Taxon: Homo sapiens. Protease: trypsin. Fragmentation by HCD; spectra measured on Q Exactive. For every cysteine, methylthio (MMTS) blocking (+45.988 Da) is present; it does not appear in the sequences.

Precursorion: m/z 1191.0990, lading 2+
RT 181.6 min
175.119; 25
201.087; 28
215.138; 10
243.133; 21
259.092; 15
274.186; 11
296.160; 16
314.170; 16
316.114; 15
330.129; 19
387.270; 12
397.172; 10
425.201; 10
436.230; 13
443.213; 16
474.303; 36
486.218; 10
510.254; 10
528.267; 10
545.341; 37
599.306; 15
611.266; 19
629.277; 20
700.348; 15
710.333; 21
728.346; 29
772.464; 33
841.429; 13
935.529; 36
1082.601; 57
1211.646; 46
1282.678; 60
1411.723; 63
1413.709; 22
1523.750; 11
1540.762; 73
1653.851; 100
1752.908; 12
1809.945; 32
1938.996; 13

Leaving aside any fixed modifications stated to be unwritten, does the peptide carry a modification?
No.

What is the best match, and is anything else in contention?
- ELAEEGVLEEAEFYNIASLVR	confident, 99%

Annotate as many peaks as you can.
175.119,y1
201.087,internal-AE
215.138,a2
243.133,b2
259.092,internal-EE
274.186,y2
296.160,b3-H2O
314.170,b3
316.114,internal-EEG
330.129,internal-AEE
387.270,y3
425.201,b4-H2O
443.213,b4
474.303,y4
545.341,y5
611.266,b6-H2O
629.277,b6
700.348,a7
710.333,b7-H2O
728.346,b7
772.464,y7
841.429,b8
935.529,y8
1082.601,y9
1211.646,y10
1282.678,y11
1411.723,y12
1523.750,y13-NH3
1540.762,y13
1653.851,y14
1752.908,y15
1809.945,y16
1938.996,y17

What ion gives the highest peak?
m/z 1653.851 is labelled y14, which refers to the last 14 residues (LEEAEFYNIASLVR), charge 1+.

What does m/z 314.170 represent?
Ion b3 is the peak at m/z 314.170: the first 3 residues (ELA), charge 1+.